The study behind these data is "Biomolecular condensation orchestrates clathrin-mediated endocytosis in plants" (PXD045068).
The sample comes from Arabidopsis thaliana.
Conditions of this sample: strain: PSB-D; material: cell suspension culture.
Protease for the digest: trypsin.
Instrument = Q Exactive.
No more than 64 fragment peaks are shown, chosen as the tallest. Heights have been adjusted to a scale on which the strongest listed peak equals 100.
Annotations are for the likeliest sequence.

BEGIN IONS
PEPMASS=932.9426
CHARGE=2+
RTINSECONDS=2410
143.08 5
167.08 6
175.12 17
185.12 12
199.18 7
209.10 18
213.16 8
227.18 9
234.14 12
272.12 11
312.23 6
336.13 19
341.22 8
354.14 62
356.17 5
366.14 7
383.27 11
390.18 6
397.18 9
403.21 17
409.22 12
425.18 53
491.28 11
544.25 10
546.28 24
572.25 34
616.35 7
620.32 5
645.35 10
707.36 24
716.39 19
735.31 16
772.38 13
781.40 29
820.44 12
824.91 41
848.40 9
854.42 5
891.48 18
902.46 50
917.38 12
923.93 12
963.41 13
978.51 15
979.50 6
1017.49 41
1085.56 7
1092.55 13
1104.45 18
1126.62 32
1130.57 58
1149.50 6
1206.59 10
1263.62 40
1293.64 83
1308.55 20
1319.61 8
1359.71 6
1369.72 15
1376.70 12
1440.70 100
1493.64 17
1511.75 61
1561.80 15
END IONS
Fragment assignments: 175.12 y1 +R | 409.22 y3 +SF | 546.28 y4 +H | 645.35 y5 +V | 716.39 y6 +A | 902.46 y7 +W | 1017.49 y8 +D | 1130.57 y9 +L | 1293.64 y10 +Y | 1440.70 y11 +F | 1511.75 y12 +A | 824.91 y13^2 +H | 354.14 b3 +SEH | 425.18 b4 +A | 572.25 b5 +F | 735.31 b6 +Y | 848.40 b7 +L | 963.41 b8 +D | 1149.50 b9 +W | 1319.61 b11 +AV | 336.13 b3-18 | 397.18 a4 | 544.25 a5 | 923.93 parent-18^2 | 209.10 internal HA | 356.17 internal HAF
What it could be:
1. SEHAFYLDWAVHSFR (prob. 0.99)
Elemental formula: C88H117N23O23
Calculated mass: 1863.8693 Da
Matched intensity: 62%
Cleavages seen: 12 of 14
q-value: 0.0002
Stretches of unproven order: S1-E2, S13-F14